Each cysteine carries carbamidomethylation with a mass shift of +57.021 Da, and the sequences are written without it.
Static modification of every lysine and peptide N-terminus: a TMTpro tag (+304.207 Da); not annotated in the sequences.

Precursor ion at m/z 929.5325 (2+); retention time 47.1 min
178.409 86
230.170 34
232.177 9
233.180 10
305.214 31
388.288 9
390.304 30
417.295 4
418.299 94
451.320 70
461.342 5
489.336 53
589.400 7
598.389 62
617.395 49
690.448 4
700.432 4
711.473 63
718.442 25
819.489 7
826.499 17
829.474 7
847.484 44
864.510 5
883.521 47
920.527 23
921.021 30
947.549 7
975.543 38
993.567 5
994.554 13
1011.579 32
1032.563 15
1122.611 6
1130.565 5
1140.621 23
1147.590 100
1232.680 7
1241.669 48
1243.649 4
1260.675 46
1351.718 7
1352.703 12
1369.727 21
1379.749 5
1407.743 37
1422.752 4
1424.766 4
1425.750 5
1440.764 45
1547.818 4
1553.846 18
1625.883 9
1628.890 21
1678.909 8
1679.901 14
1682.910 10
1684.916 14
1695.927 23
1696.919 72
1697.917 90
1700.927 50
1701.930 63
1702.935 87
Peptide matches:
1) LAQTEQGDIFK, 99%
Mods: only the fixed ones
Mass error: +0.6 ppm
Explained intensity: 64%
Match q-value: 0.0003
From protein: Splicing factor 3B subunit 3 (SF3B3, Q15393)
Protein positions: 302-312
Taxon: Homo sapiens
Observed mass: 1857.050 Da
Stretches of unproven order: none
Annotation:
  451.32 y1
  598.39 y2
  711.47 y3
  826.50 y4
  883.52 y5
  1011.58 y6
  1140.62 y7
  1241.67 y8
  1369.73 y9
  1440.76 y10
  418.30 b1
  489.34 b2
  617.40 b3
  718.44 b4
  847.48 b5
  975.54 b6
  1032.56 b7
  1147.59 b8
  1260.68 b9
  1407.74 b10
  993.57 y6-18
  994.55 y6-17
  1122.61 y7-18
  1351.72 y9-18
  1352.70 y9-17
  1422.75 y10-18
  700.43 b4-18
  829.47 b5-18
  1130.57 b8-17
  1243.65 b9-17
  390.30 a1
  461.34 a2
  589.40 a3
  690.45 a4
  819.49 a5
  947.55 a6
  1232.68 a9
  1379.75 a10
  920.53 prec-18^2
  921.02 prec-17^2
  305.21 intact tag

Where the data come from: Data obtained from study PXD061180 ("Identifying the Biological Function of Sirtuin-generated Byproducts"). Sample species: Homo sapiens. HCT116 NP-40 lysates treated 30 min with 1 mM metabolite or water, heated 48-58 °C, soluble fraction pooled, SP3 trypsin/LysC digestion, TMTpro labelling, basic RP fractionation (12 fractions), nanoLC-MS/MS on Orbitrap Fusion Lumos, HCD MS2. Experimental condition: strain: HCT116; material: cell lysate; extract: soluble fraction after 48-58 °C heat gradient; multiplexed treatments: water control, O-acetyl-ADP-ribose, ADP-ribose, nicotinamide, NAD, AMP (1 mM each). Proteolytic enzyme: trypsin. The measurements used Orbitrap Fusion Lumos as the mass spectrometer and HCD for fragmentation.